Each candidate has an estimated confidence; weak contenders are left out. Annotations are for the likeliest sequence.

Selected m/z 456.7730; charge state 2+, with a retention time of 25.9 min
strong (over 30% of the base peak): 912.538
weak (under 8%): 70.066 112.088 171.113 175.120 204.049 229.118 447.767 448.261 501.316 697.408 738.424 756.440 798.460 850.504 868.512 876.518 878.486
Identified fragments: 175.120 y1 +R, 501.316 y4 +IVN, 738.424 b7, 697.408 y6-17, 798.460 y7-17, 171.113 a2, 447.767 precursor-18^2, 448.261 precursor-17^2, 912.538 precursor, 70.066 P immonium, 112.088 R-17 immonium
Sequence: PTGRIVNR, probability 90%
PTMs: none
Elemental formula: C38H69N15O11
Calculated mass: 911.5301 Da
Backbone bonds with an ion: 2 of 7
Order taken from the database: P1-R4, I5-N7

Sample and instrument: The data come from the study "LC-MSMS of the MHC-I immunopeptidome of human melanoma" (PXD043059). The sample was taken from Homo sapiens. The sample: extract: MHC class I immunoprecipitated peptides. No protease was used to prepare these peptides. Measurements were performed with orbitrap as the instrument.